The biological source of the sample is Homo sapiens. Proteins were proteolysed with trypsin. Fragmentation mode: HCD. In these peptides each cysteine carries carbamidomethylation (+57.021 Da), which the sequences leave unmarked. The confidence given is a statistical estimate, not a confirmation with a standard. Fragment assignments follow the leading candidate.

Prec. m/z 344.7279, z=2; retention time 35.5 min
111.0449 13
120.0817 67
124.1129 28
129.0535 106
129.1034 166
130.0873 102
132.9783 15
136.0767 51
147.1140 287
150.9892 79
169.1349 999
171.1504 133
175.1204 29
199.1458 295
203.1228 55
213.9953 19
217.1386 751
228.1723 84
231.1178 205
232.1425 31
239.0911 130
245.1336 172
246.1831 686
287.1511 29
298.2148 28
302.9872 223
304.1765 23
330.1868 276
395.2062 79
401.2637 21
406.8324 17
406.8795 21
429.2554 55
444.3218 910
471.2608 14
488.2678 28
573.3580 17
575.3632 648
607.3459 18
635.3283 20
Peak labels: y1 (147.1140), y2 (246.1831), y4 (444.3218), y5 (575.3632), b2 (245.1336), y1-H2O (129.1034), y1-NH3 (130.0873), y2-H2O (228.1723), a2 (217.1386), int(VV-CO) (171.1504), int(VV) (199.1458), int(MV-CO) (203.1228), int(MV) (231.1178), int(VVV) (298.2148), int(MVV) (330.1868), int(MVVV) (429.2554)
Hits:
1. LMVVVK [probable, 90%]
Modifications: none
Calculated monoisotopic mass: 687.4353 Da
Share of listed intensity explained: 70%
Bond coverage: 4 of 5
Protein match: Rho-related BTB domain-containing protein 2 (RHOBTB2, Q9BYZ6)
Position in protein: 411-416
Observed mass: 687.441 Da
Stretches of unproven order: none